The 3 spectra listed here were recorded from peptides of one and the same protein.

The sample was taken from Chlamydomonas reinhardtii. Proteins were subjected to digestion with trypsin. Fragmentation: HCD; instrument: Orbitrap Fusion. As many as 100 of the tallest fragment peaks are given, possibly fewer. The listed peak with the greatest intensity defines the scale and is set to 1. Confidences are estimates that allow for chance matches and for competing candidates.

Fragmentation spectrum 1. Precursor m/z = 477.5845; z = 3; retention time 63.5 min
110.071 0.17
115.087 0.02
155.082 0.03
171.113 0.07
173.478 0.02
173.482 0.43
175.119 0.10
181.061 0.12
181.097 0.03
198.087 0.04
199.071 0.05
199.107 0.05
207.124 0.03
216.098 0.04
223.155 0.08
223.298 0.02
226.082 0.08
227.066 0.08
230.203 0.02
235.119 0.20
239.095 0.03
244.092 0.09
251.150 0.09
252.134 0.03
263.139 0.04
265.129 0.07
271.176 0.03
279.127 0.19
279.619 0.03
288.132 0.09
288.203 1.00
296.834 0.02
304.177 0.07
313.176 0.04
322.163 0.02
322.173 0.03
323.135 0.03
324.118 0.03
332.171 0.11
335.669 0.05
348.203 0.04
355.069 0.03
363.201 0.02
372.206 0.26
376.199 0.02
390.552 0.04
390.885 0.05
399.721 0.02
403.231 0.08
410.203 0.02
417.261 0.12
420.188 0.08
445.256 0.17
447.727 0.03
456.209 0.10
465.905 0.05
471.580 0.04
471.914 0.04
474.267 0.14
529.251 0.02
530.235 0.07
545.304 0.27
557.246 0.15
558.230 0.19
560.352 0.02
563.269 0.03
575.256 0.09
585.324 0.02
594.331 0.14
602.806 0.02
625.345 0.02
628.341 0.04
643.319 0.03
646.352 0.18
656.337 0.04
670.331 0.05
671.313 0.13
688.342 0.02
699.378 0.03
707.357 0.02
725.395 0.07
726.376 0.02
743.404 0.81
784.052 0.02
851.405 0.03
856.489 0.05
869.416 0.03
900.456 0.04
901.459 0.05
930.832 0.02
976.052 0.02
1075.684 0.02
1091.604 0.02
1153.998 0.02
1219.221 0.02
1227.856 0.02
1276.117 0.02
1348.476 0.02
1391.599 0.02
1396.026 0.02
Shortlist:
* QDPPHIPTAADIR 99%
Annotated peaks: 110.071 is H immonium, 171.113 is internal PT-CO, 175.119 is y1, 181.097 is internal PT-H2O, 199.107 is internal PT, 207.124 is internal PH-CO, 216.098 is a2, 223.155 is internal HI-CO, 226.082 is b2-H2O, 227.066 is b2-NH3, 235.119 is internal PH, 244.092 is b2, 251.150 is internal HI, 271.176 is y2-NH3, 279.127 is b5-H2O++, 279.619 is b5-NH3++, 288.132 is b5++, 288.203 is y2, 323.135 is b3-H2O, 324.118 is b3-NH3, 332.171 is internal PPH, 335.669 is b6-H2O++, 348.203 is internal PHI, 363.201 is y7-H2O++, 372.206 is y7++, 403.231 is y3, 420.188 is b4-H2O, 445.256 is internal PPHI, 456.209 is internal PTAAD, 471.580 is precursor-H2O+++, 471.914 is precursor-H2O+++ isotope, 474.267 is y4, 545.304 is y5, 557.246 is b5-H2O, 558.230 is b5-NH3, 563.269 is b11-H2O++, 575.256 is b5, 585.324 is y11-H2O++, 594.331 is y11++, 628.341 is y6-H2O, 646.352 is y6, 670.331 is b6-H2O, 671.313 is b6-NH3, 688.342 is b6, 725.395 is y7-H2O, 726.376 is y7-NH3, 743.404 is y7, 856.489 is y8, 869.416 is b8-NH3

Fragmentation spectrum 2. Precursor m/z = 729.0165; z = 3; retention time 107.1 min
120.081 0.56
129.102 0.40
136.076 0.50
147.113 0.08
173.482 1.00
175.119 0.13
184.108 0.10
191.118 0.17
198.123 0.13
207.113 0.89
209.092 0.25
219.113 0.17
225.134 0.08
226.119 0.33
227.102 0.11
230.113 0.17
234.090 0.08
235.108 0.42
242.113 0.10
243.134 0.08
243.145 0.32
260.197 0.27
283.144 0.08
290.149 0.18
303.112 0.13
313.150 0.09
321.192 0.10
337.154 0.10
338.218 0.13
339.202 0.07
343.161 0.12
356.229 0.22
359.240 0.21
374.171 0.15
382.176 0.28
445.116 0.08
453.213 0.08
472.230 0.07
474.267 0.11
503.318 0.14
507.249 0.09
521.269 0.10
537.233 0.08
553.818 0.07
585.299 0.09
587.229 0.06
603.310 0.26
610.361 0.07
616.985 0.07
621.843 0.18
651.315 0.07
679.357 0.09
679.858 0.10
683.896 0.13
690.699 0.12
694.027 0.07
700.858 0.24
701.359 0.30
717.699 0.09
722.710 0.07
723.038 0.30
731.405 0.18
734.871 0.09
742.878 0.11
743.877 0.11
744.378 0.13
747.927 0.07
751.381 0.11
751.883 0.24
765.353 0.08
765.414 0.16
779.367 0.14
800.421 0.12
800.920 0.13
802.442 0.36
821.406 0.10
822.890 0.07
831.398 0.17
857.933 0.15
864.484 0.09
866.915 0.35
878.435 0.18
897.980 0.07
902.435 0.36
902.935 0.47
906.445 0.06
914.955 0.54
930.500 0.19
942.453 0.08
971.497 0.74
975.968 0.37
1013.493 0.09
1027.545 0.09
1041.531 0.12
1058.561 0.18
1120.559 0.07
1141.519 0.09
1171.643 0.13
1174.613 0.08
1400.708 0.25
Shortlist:
* AYFAAC[+57.0215]TPEFYVFDKDLK 99%
Annotated peaks: 120.081 is F immonium, 129.102 is y1-H2O, 136.076 is Y immonium, 147.113 is y1, 207.113 is a2, 235.108 is b2, 260.197 is y2, 290.149 is internal FAA, 303.112 is internal AAC[+57.0215], 374.171 is internal PEF, 382.176 is b3, 453.213 is b4, 503.318 is y4, 537.233 is internal PEFY, 700.858 is y11++, 701.359 is y11++ isotope, 751.381 is y12++, 765.414 is y6, 822.890 is y13-NH3++, 831.398 is y13++, 864.484 is y7, 866.915 is y14++, 902.435 is y15++, 902.935 is y15++ isotope, 975.968 is y16++, 1027.545 is y8, 1174.613 is y9, 1400.708 is y11
Further peaks fit a co-eluting peptide: NKLNDLEDALQQAKEDLAR/3 at m/z 728.71, with 175.119 is y1, 243.145 is b2, 356.229 is b3, 359.240 is y3, 474.267 is y4, 585.299 is b5, 603.310 is y5, 731.405 is y6, 802.442 is y7, 930.500 is y8, 942.453 is b8, 1013.493 is b9, 1058.561 is y9, 1171.643 is y10

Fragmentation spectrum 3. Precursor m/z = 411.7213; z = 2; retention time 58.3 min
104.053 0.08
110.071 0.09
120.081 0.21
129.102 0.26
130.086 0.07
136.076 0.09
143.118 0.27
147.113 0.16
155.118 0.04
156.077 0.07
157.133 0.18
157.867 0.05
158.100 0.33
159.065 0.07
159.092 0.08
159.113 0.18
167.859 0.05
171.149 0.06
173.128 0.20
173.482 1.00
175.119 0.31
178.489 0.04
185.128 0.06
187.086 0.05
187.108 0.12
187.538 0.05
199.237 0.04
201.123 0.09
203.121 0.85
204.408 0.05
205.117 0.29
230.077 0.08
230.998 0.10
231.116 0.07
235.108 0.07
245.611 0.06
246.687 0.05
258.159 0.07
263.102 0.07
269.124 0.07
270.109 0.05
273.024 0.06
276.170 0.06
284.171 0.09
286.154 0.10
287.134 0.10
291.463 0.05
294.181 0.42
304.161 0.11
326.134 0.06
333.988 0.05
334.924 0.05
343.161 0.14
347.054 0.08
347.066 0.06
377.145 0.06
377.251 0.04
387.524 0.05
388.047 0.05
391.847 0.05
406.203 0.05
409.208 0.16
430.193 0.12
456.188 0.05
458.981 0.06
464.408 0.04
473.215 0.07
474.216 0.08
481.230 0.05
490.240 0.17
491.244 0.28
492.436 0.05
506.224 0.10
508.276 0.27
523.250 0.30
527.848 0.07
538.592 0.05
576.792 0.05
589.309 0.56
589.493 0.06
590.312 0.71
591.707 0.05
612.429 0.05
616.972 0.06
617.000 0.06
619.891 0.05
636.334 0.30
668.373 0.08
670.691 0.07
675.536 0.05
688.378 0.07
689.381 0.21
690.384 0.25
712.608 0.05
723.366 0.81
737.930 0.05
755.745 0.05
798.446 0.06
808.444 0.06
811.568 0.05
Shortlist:
* VSINDFK 99%
Annotated peaks: 120.081 is F immonium, 129.102 is y1-H2O, 130.086 is y1-NH3, 147.113 is y1, 159.113 is a2, 187.108 is b2, 276.170 is y2-H2O, 294.181 is y2, 343.161 is internal IND, 377.145 is internal NDF, 409.208 is y3, 430.193 is internal SIND, 506.224 is y4-NH3, 523.250 is y4, 636.334 is y5, 723.366 is y6

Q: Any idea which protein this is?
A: Thioredoxin domain-containing protein (CHLRE_17g715500v5, A8JDA2).

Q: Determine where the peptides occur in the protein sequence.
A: VSINDFK (61-67), AYFAACTPEFYVFDKDLK (148-165), QDPPHIPTAADIR (179-191).

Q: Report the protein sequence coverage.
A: 38 of its 232 residues (16%).